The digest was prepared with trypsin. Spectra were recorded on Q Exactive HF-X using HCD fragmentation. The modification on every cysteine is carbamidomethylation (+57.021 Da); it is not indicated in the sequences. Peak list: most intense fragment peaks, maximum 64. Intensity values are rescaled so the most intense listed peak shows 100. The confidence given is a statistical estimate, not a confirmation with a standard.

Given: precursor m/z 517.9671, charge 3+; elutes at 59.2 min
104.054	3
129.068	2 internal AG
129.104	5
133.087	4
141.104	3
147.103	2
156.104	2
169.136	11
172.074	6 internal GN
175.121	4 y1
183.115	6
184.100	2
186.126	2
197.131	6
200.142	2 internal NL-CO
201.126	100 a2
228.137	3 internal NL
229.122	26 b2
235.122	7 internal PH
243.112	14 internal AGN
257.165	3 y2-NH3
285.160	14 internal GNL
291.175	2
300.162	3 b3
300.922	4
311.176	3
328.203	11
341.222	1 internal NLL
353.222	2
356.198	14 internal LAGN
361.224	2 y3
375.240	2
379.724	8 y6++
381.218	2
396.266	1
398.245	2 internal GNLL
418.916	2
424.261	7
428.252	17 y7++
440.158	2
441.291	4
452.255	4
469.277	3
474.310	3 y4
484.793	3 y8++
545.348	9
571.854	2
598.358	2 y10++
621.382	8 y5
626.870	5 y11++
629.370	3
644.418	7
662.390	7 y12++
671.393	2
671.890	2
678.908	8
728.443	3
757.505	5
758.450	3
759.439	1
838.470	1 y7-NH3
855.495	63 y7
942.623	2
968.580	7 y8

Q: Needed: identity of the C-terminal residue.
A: Arginine, written R.

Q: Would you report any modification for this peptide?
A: None.

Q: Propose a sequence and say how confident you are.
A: DLAGNLLPHFISVR
ID confidence: high, 99%

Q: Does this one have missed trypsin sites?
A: No, none.